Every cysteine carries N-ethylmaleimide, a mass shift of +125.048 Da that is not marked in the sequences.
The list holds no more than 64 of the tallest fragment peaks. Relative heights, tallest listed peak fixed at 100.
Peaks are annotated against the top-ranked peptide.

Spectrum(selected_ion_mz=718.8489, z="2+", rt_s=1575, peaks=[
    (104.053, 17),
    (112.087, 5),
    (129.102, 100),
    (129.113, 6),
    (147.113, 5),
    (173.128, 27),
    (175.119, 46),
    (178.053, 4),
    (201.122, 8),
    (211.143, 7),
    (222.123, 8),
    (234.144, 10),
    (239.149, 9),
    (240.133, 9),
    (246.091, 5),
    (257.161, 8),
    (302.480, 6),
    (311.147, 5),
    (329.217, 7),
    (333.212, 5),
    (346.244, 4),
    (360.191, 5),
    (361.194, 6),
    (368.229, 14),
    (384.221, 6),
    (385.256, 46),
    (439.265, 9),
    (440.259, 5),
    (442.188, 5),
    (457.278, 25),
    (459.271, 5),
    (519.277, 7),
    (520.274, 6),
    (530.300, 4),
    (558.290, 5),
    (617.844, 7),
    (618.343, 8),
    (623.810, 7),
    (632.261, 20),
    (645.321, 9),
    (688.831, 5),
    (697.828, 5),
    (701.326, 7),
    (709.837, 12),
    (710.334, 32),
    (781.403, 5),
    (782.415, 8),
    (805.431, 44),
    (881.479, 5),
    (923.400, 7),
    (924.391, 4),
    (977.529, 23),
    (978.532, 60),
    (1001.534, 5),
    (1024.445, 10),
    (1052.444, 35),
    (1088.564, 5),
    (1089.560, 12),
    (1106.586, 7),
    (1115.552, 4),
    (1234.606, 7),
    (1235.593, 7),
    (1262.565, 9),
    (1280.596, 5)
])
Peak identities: {"175.119": "y1+ +R", "385.256": "y3+ +PL", "805.431": "y7+", "632.261": "b5+", "923.400": "b8+ +PGH", "1052.444": "b9+ +E", "1262.565": "b11+ +PL", "368.229": "y3-NH3+", "1001.534": "y9-NH3+", "1115.552": "y10-NH3+", "558.290": "y10-NH3++", "623.810": "y11-NH3++", "1024.445": "a9+", "709.837": "prec-H2O++", "710.334": "prec-NH3++", "104.053": "immonium M", "112.087": "immonium R-NH3", "129.113": "immonium R"}
Peptide call: (ac)-MMNGRPGHEPLR - fairly high, 90%
Chemical formula: C59H97N21O17S2 | Error: +1.4 ppm | Explained intensity: 39% | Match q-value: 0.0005 | From protein: NADH dehydrogenase [ubiquinone] 1 subunit C2 (Ndufc2, A6I691) | Protein positions: 1-12 | Observed mass: 1435.683 Da | Order not fixed by the main ion series: M1-R5, P6-H8, P10-L11
Probably co-isolated: TVKQPVYVADVSK, charge 2, m/z 717.40; its peaks: y1+ 147.113, b2+ 201.122, y2+ 234.144, b3+ 329.217, y3+ 333.212, b4+ 457.278, y5+ 519.277, y6+ 618.343, y9+ 977.529

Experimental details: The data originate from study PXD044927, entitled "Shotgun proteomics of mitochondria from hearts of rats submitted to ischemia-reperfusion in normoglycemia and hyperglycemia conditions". The sample originates from Rattus norvegicus. The sample: material: cardiac mitochondria; treatment: ex vivo ischemia-reperfusion; medium: hyperglycemic Krebs-Henseleit buffer. The proteins underwent trypsin digestion. What were the spectra measured on? Q Exactive HF.